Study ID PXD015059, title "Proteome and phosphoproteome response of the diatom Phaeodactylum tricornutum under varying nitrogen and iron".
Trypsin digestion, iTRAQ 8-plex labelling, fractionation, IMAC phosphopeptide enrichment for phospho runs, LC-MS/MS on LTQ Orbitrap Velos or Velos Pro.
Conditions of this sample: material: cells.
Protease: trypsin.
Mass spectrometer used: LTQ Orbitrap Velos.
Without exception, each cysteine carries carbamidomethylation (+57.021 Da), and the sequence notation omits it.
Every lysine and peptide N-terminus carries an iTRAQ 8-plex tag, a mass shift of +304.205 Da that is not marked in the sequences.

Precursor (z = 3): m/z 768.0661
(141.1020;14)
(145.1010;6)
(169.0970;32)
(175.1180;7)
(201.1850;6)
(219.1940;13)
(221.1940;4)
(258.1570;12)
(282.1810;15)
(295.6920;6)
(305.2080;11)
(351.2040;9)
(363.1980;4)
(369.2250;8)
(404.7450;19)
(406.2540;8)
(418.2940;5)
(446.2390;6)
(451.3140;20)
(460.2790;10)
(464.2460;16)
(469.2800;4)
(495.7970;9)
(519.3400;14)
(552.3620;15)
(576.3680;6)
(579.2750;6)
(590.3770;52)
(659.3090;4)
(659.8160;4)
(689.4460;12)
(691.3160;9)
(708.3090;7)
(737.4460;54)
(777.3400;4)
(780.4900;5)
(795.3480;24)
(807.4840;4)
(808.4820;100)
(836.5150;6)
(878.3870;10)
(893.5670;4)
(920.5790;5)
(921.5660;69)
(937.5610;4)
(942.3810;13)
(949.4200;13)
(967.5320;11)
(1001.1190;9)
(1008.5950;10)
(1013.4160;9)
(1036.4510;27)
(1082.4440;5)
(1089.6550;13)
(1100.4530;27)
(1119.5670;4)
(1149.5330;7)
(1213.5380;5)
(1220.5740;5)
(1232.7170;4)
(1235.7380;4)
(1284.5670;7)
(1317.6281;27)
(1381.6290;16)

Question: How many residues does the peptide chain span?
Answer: Residues: 19.

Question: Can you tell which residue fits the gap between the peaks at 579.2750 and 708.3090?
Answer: Gap of 129.0340 observed, consistent with residue mass 129.0426 for glutamate (E).

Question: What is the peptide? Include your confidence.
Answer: TLAFALPALSAM[Oxidation]SEDTSTR (near certain)

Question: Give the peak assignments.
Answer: 141.1020 = internal PA-28, 169.0970 = internal PA, 175.1180 = y1, 258.1570 = y2-18, 282.1810 = internal ALP, 363.1980 = y3, 406.2540 = b1, 446.2390 = y4-18, 464.2460 = y4, 519.3400 = b2, 579.2750 = y5, 590.3770 = b3, 691.3160 = y13(2+), 708.3090 = y6, 737.4460 = b4, 777.3400 = y7-18, 780.4900 = a5, 795.3480 = y7, 808.4820 = b5, 878.3870 = y8-64, 893.5670 = a6, 921.5660 = b6, 942.3810 = y8, 949.4200 = y9-64, 1013.4160 = y9, 1036.4510 = y10-64, 1082.4440 = y10-18, 1089.6550 = b8, 1100.4530 = y10, 1149.5330 = y11-64, 1213.5380 = y11, 1220.5740 = y12-64, 1284.5670 = y12, 1317.6281 = y13-64, 1381.6290 = y13